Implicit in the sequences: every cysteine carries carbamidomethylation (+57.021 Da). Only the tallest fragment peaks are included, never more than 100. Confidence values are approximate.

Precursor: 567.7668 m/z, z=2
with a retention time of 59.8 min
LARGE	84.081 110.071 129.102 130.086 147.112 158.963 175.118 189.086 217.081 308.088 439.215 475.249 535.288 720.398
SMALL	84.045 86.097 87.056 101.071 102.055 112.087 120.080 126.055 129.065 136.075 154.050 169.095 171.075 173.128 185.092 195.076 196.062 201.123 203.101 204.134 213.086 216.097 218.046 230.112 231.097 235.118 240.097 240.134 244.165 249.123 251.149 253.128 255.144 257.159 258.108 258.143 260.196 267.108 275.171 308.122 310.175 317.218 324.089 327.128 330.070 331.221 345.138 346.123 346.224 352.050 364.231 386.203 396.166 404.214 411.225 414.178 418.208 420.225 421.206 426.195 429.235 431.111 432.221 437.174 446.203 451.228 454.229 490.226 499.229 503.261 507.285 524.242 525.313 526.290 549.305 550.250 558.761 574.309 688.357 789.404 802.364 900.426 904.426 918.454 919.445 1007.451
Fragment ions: {"y1 +K": 147.112, "y2 +Q": 275.171, "y3 +E": 404.214, "y4 +A": 475.249, "y5 +V": 574.309, "y6 +N": 688.357, "y7 +T": 789.404, "y8 +E": 918.454, "y9 2+ +E": 524.242, "b2 +SE": 217.081, "b3 +E": 346.123, "y1-H2O": 129.102, "y1-NH3": 130.086, "y2-H2O": 257.159, "y2-NH3": 258.143, "y3-H2O": 386.203, "y8-H2O": 900.426, "a2": 189.086, "precursor-H2O 2+": 558.761, "ETN-H2O internal": 327.128, "ETN internal": 345.138, "immonium E-H2O": 84.045, "immonium K-NH3": 84.081, "immonium N": 87.056, "immonium Q": 101.071, "immonium E": 102.055}
Interpretation: SEETNVAEQK 0.99
Modified residues: none | Chemical formula: C45H75N13O21 | Monoisotopic mass: 1133.5200 Da | Error: -0.9 ppm | Source protein: cAMP-regulated phosphoprotein 19a (arpp19a, Q6PFV1) | Observed mass: 1133.519 Da | Residues whose order the peaks leave open: none

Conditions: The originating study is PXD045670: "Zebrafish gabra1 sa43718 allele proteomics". Species sampled: Danio rerio. Cleaved with trypsin. Note that the instrument was Q Exactive.